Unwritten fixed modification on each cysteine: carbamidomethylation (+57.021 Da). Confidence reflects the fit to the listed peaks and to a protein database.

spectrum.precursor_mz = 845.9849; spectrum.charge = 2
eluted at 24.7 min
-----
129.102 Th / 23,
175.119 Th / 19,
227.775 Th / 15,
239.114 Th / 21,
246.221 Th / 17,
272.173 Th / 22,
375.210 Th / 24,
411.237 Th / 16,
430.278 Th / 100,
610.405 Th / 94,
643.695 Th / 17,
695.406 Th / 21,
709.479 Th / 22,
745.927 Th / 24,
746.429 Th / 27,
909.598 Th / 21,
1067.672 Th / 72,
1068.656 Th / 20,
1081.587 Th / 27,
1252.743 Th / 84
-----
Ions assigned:
m/z 175.119: y1+
m/z 239.114: internal-TH
m/z 272.173: y2+
m/z 610.405: y5+
m/z 695.406: y13++
m/z 709.479: y6+
m/z 745.927: y14++
m/z 746.429: y14++ 13C
m/z 909.598: y8+
m/z 1067.672: y10+
m/z 1081.587: b11+
m/z 1252.743: y12+
Best candidate: TVTHGQGTTVVPLKPR
Est. probability: 99%
Could also be: n/a
Formula: C74H127N23O22 | Monoisotopic mass: 1689.9526 Da | Mass error: +1.6 ppm | Cleavages seen: 9 of 15 | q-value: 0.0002

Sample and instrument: Material from Myxococcus xanthus DK 1622 was analysed. The sample: strain: DK1622 derivative. Protein cleavage by trypsin. The peptides were measured on Q Exactive.